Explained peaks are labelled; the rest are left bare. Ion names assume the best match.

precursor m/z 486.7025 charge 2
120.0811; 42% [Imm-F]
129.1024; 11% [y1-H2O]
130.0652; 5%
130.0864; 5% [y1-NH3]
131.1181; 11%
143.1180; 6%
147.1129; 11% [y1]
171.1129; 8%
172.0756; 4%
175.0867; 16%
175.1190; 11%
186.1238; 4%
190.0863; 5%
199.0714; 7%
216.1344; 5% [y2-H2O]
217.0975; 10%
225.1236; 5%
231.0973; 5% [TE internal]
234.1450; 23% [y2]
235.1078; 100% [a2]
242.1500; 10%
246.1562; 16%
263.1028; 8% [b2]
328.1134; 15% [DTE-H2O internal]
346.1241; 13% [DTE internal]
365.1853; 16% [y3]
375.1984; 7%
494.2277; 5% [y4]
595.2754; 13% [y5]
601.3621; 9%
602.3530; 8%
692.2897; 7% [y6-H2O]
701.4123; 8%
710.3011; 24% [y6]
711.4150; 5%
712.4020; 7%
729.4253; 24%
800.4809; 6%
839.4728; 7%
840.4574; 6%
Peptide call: DFDTEMSK
Certainty: 0.99
Next best: none found
Elemental formula: C40H61N9O17S
Monoisotopic mass: 971.3906 Da
Error: -0.2 ppm
Intensity explained: 60%
Cleavages seen: 6 of 7
Protein match: Eukaryotic translation initiation factor 3 subunit C (LOC118274724, A0A2H1V5U3)
Residues the ladder does not order: D1-F2

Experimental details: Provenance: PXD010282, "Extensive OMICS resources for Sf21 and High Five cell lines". Species in the dataset: Spodoptera frugiperda and Trichoplusia ni. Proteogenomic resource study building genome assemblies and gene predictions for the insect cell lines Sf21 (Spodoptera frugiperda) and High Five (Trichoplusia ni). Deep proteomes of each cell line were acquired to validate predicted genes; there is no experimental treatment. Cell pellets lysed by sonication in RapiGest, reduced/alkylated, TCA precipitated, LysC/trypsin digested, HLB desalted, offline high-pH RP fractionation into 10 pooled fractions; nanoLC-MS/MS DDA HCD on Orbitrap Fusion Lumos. The sample: strain: Sf21; material: cells; extract: tryptic peptides, high pH reversed-phase prefractionated; method: MaxQuant Andromeda peak list, HCD FTMS. Protease: trypsin. The software merged each recognised isotope cluster into one peak at charge 1.